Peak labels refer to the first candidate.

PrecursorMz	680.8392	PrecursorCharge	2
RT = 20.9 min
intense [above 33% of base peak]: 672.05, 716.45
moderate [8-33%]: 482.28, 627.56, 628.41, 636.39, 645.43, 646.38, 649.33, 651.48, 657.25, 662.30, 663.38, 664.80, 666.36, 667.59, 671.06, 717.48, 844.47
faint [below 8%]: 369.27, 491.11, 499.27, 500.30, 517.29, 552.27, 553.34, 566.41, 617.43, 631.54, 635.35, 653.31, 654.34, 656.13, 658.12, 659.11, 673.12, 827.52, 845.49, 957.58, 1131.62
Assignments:
m/z 716.45: y6
m/z 844.47: y7
m/z 1131.62: y10
m/z 566.41: y10^2+
m/z 517.29: b5
m/z 645.43: b6
m/z 827.52: y7-17
m/z 499.27: b5-18
m/z 500.30: b5-17
m/z 627.56: b6-18
m/z 628.41: b6-17
m/z 672.05: precursor-18^2+
m/z 717.48: y6 13C
m/z 845.49: y7 13C
Rank 1: QTSSLQPQSQEK
Confidence: 90%
Alternative assignments: n/a
PTMs: none
Monoisotopic mass: 1359.6630 Da
Precursor mass error: +0.6 ppm
Backbone bonds with an ion: 3 of 11
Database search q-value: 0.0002
Protein match: WASH complex subunit 2 (Washc2, Q6PGL7)
Residues: 585-596
Residues whose order the peaks leave open: Q1-T2, S3-L5, P7-K12

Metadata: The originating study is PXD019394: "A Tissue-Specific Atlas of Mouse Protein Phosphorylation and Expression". The origin of the sample is Mus musculus. Experimental condition: run type: fraction series; material: brain; extract: whole proteome, in-gel tryptic digest; fraction: 3. The proteins had been digested by trypsin. The mass spectrometer used was LTQ Orbitrap, with CID as the fragmentation method. MS2 resolution: low (0.5 m/z tolerance).